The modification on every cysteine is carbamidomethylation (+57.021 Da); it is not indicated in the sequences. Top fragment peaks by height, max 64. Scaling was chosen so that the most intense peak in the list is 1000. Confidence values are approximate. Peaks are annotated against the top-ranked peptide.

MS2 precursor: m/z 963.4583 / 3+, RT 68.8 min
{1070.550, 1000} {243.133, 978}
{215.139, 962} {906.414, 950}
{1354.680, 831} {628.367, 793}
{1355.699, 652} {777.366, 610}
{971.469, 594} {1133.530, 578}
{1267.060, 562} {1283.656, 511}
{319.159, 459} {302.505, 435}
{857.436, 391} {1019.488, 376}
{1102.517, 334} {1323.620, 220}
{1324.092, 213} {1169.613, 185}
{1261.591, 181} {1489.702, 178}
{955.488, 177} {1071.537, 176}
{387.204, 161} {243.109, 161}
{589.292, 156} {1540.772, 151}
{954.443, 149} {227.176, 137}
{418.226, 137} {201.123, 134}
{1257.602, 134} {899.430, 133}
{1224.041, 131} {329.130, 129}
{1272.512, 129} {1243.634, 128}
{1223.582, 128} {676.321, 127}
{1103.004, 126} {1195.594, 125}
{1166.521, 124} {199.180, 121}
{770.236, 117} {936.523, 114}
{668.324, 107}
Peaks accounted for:
y5: 589.292
y6: 676.321
y7: 777.366
y8: 906.414
y9: 1019.488
y10: 1133.530
y11: 1261.591
y13: 1489.702
y20^2+: 1166.521
y22^2+: 1267.060
y23^2+: 1323.620
b2: 243.133
b6-H2O: 668.324
a2: 215.139
internal IS: 201.123
internal QN: 243.109
Matches:
1. EIISNEGNEIHYEVQNIETSGEIDR, probability 99%
Modifications: none; Chemical formula: C121H190N34O48; Calculated mass: 2887.3472 Da; Error: +2.0 ppm; Intensity explained: 42%; Backbone bonds with an ion: 11 of 24; Residues the ladder does not order: E1-I2, S4-N5, E6-Y12, E13-V14, G21-R25
Probable co-eluting peptide: LICSVANVVNNDPIVGDK/2 at m/z 964.00, with b2 227.176, y3 319.159, b3 387.204, y4 418.226, y9 971.469, y11 1169.613, y12 1283.656, y13 1354.680

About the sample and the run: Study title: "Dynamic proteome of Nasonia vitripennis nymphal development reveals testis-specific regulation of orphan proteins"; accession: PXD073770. The sample comes from Nasonia vitripennis. The proteins were cleaved with trypsin. Mass spectrometer: Q Exactive HF.